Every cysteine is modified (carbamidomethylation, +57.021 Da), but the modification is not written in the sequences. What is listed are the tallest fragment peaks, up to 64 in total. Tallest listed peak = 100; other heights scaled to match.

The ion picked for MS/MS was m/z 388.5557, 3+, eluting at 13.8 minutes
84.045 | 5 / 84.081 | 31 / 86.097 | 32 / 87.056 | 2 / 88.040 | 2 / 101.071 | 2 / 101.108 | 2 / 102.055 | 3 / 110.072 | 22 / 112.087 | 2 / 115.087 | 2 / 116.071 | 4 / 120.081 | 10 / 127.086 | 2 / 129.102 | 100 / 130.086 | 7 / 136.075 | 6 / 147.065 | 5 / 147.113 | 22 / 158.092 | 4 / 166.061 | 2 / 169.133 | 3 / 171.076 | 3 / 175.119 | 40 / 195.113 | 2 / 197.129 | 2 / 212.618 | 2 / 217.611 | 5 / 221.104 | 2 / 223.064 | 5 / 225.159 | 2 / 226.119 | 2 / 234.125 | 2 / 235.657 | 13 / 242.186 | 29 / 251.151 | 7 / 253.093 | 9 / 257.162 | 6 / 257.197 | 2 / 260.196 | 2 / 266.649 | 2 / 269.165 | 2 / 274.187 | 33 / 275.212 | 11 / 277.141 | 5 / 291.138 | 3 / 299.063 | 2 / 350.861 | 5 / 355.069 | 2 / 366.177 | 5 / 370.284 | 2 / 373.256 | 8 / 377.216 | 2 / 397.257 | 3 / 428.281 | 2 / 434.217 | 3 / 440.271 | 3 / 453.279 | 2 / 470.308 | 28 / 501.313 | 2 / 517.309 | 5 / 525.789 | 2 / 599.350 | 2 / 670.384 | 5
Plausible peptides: {"LHDKAEPVVR": "very strong"}
Modified residues: none
Backbone bonds with an ion: 9 of 9
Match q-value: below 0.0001
Protein: Aminoglycoside phosphotransferase domain-containing protein (DPMN_187918, A0A9D4DQD2)
Residues: 278-287
Species: Dreissena polymorpha
Assignments:
y1 175.119
y2 274.187
imm. L/I 86.097
imm. K-NH3 84.081
y4 470.308
imm. H 110.072
y4(2+) 235.657
y3 373.256
b2 251.151
y2-NH3 257.162
b3 366.177
y9(3+) 350.861
y6 670.384
imm. E-H2O 84.045
y1-NH3 158.092
imm. E 102.055
imm. R-NH3 112.087
y4-NH3 453.279
imm. D 88.040
y9(2+) 525.789
imm. K 101.108
y5 599.350

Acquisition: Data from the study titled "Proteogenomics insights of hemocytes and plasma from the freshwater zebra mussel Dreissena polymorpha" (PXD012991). The sample material stems from Dreissena polymorpha. Enzyme: trypsin. Mass spectrometer used: Q Exactive.